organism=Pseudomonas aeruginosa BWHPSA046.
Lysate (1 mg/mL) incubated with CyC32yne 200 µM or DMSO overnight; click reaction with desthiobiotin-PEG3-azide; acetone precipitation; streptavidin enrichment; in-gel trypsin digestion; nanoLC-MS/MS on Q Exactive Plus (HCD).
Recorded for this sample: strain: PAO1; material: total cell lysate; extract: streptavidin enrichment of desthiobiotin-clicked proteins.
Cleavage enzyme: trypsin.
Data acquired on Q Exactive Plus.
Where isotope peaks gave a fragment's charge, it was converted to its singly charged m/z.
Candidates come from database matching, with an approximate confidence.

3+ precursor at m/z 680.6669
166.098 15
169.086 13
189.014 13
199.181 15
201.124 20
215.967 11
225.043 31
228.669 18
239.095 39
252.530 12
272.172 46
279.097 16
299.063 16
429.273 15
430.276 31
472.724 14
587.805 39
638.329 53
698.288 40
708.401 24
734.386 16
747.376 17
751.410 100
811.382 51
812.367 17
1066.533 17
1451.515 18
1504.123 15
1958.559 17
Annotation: 638.329 (y4), 751.410 (y5 +I), 1066.533 (y8 +DTV), 698.288 (b7), 811.382 (b8 +L), 734.386 (y5-NH3), 747.376 (b8-CH4SO)
Interpretation: LHGM(ox)GDALYDTVIEK(carb)YR
Match confidence: 35%
Neutral mass: 2038.979 Da